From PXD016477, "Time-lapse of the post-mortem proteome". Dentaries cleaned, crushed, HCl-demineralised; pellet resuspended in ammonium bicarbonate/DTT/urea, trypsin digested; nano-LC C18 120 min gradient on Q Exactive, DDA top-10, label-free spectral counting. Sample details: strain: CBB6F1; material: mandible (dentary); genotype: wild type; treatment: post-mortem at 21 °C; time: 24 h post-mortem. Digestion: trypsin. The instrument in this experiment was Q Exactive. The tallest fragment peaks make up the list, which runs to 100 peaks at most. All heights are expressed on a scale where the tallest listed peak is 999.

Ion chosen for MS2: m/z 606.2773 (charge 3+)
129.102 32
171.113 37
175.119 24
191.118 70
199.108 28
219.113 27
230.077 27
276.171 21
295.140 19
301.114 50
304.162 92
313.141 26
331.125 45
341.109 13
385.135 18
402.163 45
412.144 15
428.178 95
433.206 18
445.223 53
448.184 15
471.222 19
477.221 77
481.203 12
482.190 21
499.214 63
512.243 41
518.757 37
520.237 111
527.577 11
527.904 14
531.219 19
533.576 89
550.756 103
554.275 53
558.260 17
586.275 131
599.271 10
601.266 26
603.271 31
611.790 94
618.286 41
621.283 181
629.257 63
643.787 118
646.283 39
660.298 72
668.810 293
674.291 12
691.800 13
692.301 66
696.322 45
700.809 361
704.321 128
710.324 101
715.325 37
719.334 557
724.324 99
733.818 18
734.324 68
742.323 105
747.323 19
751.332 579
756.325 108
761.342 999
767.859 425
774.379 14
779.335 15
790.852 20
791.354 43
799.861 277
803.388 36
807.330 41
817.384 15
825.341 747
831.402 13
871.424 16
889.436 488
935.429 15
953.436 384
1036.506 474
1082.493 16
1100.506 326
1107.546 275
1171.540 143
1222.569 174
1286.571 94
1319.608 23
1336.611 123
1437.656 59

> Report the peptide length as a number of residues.
16 residues.

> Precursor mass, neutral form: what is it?
Take the m/z, subtract 1.00728, multiply what remains by 3, and you get 1815.810 Da.

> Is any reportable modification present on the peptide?
Yes. Present: oxidation on M11.

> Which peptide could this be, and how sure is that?
FAPTNDAFKGM[+15.9949]TSEER
Assignment confidence: 99%

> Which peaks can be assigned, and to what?
171.113 = PT-CO internal, 175.119 = y1, 191.118 = a2, 199.108 = PT internal, 219.113 = b2, 230.077 = ND internal, 276.171 = FK internal, 301.114 = NDA internal, 304.162 = y2, 331.125 = TND internal, 402.163 = TNDA internal, 428.178 = PTND internal, 433.206 = y3, 445.223 = y8-CH4SO++, 448.184 = NDAF internal, 477.221 = y8++, 499.214 = PTNDA internal, 518.757 = y9-CH4SO++, 520.237 = y4, 533.576 = y14+++, 550.756 = y9++, 554.275 = y10-CH4SO++, 586.275 = y10++, 603.271 = y5-H2O, 611.790 = y11-CH4SO++, 618.286 = a6, 621.283 = y5, 629.257 = b6-NH3, 643.787 = y11++, 646.283 = b6, 668.810 = y12-CH4SO++, 691.800 = y12-H2O++, 692.301 = y12-NH3++, 700.809 = y12++, 704.321 = y6-CH4SO, 719.334 = y13-CH4SO++, 742.323 = y13-H2O++, 751.332 = y13++, 761.342 = y7-CH4SO, 767.859 = y14-CH4SO++, 790.852 = y14-H2O++, 791.354 = y14-NH3++, 799.861 = y14++, 807.330 = y7-H2O, 825.341 = y7, 889.436 = y8-CH4SO, 935.429 = y8-H2O, 953.436 = y8, 1036.506 = y9-CH4SO, 1082.493 = y9-H2O, 1100.506 = y9, 1107.546 = y10-CH4SO, 1171.540 = y10, 1222.569 = y11-CH4SO, 1286.571 = y11, 1336.611 = y12-CH4SO, 1437.656 = y13-CH4SO